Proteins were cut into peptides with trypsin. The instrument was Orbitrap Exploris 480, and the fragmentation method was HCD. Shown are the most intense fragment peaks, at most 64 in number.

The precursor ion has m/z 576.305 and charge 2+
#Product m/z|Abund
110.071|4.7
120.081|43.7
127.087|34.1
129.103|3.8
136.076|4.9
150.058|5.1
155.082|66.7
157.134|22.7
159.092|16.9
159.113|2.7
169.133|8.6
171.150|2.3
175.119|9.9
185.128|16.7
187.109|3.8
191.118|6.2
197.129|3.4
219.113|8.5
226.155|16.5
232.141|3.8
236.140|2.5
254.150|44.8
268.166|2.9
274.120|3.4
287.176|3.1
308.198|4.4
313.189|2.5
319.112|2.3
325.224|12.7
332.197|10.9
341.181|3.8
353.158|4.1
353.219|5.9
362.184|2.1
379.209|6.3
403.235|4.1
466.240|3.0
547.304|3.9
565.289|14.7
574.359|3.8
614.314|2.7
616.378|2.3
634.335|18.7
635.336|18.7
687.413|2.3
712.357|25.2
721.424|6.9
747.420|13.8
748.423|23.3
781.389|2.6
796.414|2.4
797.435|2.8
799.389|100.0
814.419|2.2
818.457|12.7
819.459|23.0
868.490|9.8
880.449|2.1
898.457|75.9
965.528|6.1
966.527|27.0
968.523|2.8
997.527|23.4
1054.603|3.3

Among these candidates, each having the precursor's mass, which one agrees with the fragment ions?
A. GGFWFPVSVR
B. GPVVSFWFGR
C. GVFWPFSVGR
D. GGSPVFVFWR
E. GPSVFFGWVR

Best fit: B
Match counts for b and y ions: 1 for A, 11 for B, 2 for C, 1 for D and 4 for E.

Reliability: near certain, 99%
Identified fragments: 799.389 y6 | 898.457 y7 | 155.082 b2 | 254.150 b3 | 120.081 imm F | 127.087 a2 | 712.357 y5 | 997.527 y8 | 159.092 imm W | 226.155 a3 | 565.289 y4 | 325.224 a4 | 175.119 y1 | 169.133 internal-PV-CO | 379.209 y3 | 353.219 b4 | 232.141 y2 | 187.109 internal-VS | 197.129 internal-PV | 159.113 internal-VS-CO | 236.140 b3-H2O | 880.449 y7-H2O | 362.184 y3-NH3